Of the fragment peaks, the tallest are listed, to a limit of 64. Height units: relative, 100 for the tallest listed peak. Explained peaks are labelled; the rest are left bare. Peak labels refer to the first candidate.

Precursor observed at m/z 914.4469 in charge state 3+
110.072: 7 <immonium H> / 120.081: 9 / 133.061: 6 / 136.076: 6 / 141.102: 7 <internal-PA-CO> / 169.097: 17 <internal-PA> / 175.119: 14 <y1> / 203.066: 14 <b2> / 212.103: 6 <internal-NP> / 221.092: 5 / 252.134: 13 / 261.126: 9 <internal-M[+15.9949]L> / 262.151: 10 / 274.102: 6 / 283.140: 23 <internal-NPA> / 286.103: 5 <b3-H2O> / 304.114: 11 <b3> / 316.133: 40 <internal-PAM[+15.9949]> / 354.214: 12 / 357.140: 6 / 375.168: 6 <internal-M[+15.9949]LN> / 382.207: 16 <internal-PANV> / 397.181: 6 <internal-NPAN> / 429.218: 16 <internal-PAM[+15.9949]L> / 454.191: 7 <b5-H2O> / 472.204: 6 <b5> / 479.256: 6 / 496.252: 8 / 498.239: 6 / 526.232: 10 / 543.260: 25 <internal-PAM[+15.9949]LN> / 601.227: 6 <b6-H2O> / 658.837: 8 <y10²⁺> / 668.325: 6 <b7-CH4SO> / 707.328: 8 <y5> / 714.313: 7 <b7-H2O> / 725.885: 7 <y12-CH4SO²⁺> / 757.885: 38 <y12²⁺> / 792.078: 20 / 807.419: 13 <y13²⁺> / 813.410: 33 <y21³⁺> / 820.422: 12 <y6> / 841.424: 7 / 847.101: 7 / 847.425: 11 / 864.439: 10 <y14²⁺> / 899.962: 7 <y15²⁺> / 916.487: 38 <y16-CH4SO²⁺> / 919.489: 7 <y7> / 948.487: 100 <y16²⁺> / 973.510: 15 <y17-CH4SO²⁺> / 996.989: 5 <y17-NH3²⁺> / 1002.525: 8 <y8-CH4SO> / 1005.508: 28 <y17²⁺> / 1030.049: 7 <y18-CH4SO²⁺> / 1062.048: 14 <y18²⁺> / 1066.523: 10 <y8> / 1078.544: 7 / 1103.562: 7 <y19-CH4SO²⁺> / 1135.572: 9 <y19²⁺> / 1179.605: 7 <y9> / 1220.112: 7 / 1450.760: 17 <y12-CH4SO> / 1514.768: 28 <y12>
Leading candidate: SDTPAM[+15.9949]LNPANVPTHLM[+15.9949]VLC[+57.0215]C[+57.0215]VLR
Posterior probability: 99%
Modifications: oxidation on M6, oxidation on M17, carbamidomethylation on C20 and carbamidomethylation on C21 | Elemental formula: C115H193N33O36S4 | Theoretical neutral mass: 2740.3169 Da | Mass error: +0.7 ppm | Bonds covered: 17 of 23 | Protein match: Constitutive coactivator of PPAR-gamma-like protein 1 (FAM120A, Q9NZB2) | Precursor neutral mass: 2740.319 Da | Stretches of unproven order: S1-D2, P4-A5, P13-T14, C20-L23

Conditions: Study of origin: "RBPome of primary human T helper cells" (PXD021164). Sample: Homo sapiens. Recorded for this sample: material: CD4+ T helper cells (TH0 culture); treatment: UV crosslinking; extract: oligo-dT RNA interactome capture eluate, RNase treated. Protein cleavage by trypsin. The instrument in this experiment was Q Exactive HF; ions were fragmented by HCD.